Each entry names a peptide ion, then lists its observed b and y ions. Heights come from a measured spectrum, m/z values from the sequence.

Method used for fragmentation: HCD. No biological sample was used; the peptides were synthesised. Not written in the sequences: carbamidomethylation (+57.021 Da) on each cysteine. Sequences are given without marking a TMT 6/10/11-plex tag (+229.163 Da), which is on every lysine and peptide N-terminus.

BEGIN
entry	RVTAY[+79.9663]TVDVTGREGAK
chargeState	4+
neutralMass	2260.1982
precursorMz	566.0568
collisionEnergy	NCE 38
193.639 10 "b1++"
243.174 5 "b2++"
293.697 23 "b3++"
329.216 10 "b4++"
376.276 52 "y1"
386.271 6 "b1"
423.753 7 "y6++"
447.313 8 "y2"
450.731 18 "b5++"
474.277 18 "y7++"
501.255 21 "b6++"
504.334 22 "y3"
523.811 100 "y8++"
543.617 9 "b12+++"
550.789 17 "b7++"
581.325 72 "y9++"
608.302 97 "b8++"
630.859 23 "y10++"
633.377 20 "y4"
657.836 7 "b9++"
681.383 31 "y11++"
802.898 9 "y12++"
838.416 28 "y13++"
888.940 6 "y14++"
END

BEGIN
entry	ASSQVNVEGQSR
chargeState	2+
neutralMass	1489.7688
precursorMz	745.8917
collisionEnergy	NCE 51
175.119 66 "y1"
262.151 11 "y2"
301.207 47 "b1"
388.239 34 "b2"
390.210 5 "y3"
475.271 41 "b3"
552.276 2 "y10++"
603.330 100 "b4"
675.342 4 "y6"
702.398 28 "b5"
789.385 6 "y7"
816.441 33 "b6"
888.453 4 "y8"
1190.576 2 "y11"
END

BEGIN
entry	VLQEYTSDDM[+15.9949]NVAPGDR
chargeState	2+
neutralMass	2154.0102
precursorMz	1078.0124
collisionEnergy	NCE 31
175.119 75 "y1"
329.239 100 "b1"
442.323 88 "b2"
444.220 100 "y4"
515.257 62 "y5"
570.381 50 "b3"
699.424 62 "b4"
862.487 50 "b5"
875.404 50 "y8"
963.535 38 "b6"
990.431 38 "y9"
1165.594 88 "b8"
1192.490 25 "y11"
1280.621 100 "b9"
1293.538 12 "y12"
1585.643 12 "y14"
1640.768 25 "b12"
1711.805 12 "b13"
1713.702 12 "y15"
1826.786 12 "y16"
1980.906 12 "b16"
END

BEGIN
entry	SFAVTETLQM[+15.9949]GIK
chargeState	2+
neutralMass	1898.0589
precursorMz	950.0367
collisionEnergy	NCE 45
317.202 61 "b1"
376.276 43 "y1"
464.271 71 "b2"
489.360 8 "y2"
535.308 100 "b3"
546.381 20 "y3"
634.376 47 "b4"
735.424 21 "b5"
864.466 23 "b6"
965.514 16 "b7"
1078.598 3 "b8"
1206.657 1 "b9"
END

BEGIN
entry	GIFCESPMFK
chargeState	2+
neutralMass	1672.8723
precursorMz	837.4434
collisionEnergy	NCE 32
287.192 40 "b1"
376.276 94 "y1"
400.276 71 "b2"
523.344 35 "y2"
547.344 36 "b3"
654.385 7 "y3"
707.375 29 "b4"
751.437 100 "y4"
836.417 65 "b5"
838.469 70 "y5"
923.449 67 "b6"
967.512 20 "y6"
1127.543 39 "y7"
1151.543 23 "b8"
1274.611 44 "y8"
1298.611 26 "b9"
1387.695 8 "y9"
END

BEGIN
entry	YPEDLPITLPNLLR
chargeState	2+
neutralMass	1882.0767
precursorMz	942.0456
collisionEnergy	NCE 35
175.119 15 "y1"
288.203 2 "y2"
393.234 86 "b1"
401.287 2 "y3"
490.286 2 "b2"
612.383 15 "y5"
619.329 7 "b3"
725.467 5 "y6"
734.356 62 "b4"
745.932 1 "y13++"
826.515 8 "y7"
847.440 24 "b5"
939.599 3 "y8"
944.493 2 "b6"
1036.651 48 "y9"
1057.577 6 "b7"
1149.735 69 "y10"
1158.624 7 "b8"
1264.762 12 "y11"
1271.708 9 "b9"
1393.805 5 "y12"
1482.804 1 "b11"
1490.858 100 "y13"
1708.972 4 "b13"
END

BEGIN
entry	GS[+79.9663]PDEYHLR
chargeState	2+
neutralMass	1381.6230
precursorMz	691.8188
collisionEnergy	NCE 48
175.119 100 "y1"
287.192 56 "b1"
288.203 27 "y2"
425.262 12 "y3"
454.190 7 "b2"
588.325 24 "y4"
666.270 6 "b4"
717.368 34 "y5"
795.312 4 "b5"
832.395 18 "y6"
929.448 9 "y7"
END